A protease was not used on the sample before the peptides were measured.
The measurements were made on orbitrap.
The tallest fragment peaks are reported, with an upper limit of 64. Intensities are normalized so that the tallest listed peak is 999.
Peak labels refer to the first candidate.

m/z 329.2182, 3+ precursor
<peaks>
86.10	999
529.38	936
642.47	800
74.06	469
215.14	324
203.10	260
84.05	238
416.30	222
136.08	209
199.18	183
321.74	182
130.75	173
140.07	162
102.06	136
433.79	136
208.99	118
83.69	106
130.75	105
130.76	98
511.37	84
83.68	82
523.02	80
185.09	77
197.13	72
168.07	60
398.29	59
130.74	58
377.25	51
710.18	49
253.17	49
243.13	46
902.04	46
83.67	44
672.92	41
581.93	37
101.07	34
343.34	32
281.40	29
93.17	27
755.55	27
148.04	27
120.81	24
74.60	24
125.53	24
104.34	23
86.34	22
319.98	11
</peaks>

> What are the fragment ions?
- 416.30: y3 +RKL
- 529.38: y4 +I
- 642.47: y5 +L
- 321.74: y5++
- 755.55: y6 +L
- 398.29: y3-H2O
- 511.37: y4-H2O
- 433.79: y7-H2O++
- 74.06: a1
- 203.10: a2
- 215.14: internal EL-CO
- 243.13: internal EL
- 84.05: E-H2O immonium
- 86.10: L/I immonium
- 102.06: E immonium

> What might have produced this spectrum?
TELLIRKL (confidence 85%); or TLELILKR (confidence 10%)